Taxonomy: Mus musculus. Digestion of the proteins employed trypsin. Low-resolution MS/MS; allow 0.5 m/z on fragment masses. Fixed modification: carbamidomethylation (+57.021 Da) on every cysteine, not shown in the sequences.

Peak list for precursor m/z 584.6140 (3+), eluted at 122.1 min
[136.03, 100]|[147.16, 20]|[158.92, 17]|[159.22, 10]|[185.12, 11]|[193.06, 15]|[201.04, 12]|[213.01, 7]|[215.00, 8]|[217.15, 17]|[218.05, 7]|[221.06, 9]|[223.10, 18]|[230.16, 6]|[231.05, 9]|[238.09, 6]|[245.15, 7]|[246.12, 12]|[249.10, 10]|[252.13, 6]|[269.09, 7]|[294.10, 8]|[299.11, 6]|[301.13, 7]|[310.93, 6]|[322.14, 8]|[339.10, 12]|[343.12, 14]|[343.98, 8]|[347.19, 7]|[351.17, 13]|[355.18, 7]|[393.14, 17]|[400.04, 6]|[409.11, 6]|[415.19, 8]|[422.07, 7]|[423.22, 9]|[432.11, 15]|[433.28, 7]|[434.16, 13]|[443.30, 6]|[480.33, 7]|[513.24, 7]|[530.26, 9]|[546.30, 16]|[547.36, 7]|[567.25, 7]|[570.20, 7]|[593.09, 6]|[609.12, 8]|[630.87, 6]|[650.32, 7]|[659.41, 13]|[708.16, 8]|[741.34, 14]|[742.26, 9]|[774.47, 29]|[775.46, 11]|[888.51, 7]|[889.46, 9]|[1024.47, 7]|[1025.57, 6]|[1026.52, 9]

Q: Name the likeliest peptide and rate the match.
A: ASGYTFTSYDINWVK (0.99)

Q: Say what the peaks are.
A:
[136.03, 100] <Imm-Y>|[147.16, 20] <y(1)>|[158.92, 17] <unassigned>|[159.22, 10] <unassigned>|[185.12, 11] <unassigned>|[193.06, 15] <unassigned>|[201.04, 12] <unassigned>|[213.01, 7] <unassigned>|[215.00, 8] <unassigned>|[217.15, 17] <unassigned>|[218.05, 7] <unassigned>|[221.06, 9] <unassigned>|[223.10, 18] <unassigned>|[230.16, 6] <unassigned>|[231.05, 9] <unassigned>|[238.09, 6] <unassigned>|[245.15, 7] <unassigned>|[246.12, 12] <y(2)>|[249.10, 10] <unassigned>|[252.13, 6] <unassigned>|[269.09, 7] <unassigned>|[294.10, 8] <unassigned>|[299.11, 6] <unassigned>|[301.13, 7] <unassigned>|[310.93, 6] <unassigned>|[322.14, 8] <unassigned>|[339.10, 12] <unassigned>|[343.12, 14] <unassigned>|[343.98, 8] <unassigned>|[347.19, 7] <unassigned>|[351.17, 13] <a(4)>|[355.18, 7] <unassigned>|[393.14, 17] <unassigned>|[400.04, 6] <unassigned>|[409.11, 6] <unassigned>|[415.19, 8] <y(3)-NH3>|[422.07, 7] <unassigned>|[423.22, 9] <unassigned>|[432.11, 15] <y(3)>|[433.28, 7] <unassigned>|[434.16, 13] <unassigned>|[443.30, 6] <unassigned>|[480.33, 7] <b(5)>|[513.24, 7] <unassigned>|[530.26, 9] <unassigned>|[546.30, 16] <y(4)>|[547.36, 7] <unassigned>|[567.25, 7] <unassigned>|[570.20, 7] <unassigned>|[593.09, 6] <unassigned>|[609.12, 8] <unassigned>|[630.87, 6] <unassigned>|[650.32, 7] <unassigned>|[659.41, 13] <y(5)>|[708.16, 8] <unassigned>|[741.34, 14] <unassigned>|[742.26, 9] <unassigned>|[774.47, 29] <y(6)>|[775.46, 11] <y(6) isotope>|[888.51, 7] <unassigned>|[889.46, 9] <unassigned>|[1024.47, 7] <y(8)>|[1025.57, 6] <unassigned>|[1026.52, 9] <unassigned>

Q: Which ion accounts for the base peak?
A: The peak at m/z 136.03 comes from Imm-Y, that is, the immonium ion of tyrosine.

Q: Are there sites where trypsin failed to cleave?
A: Count: 0.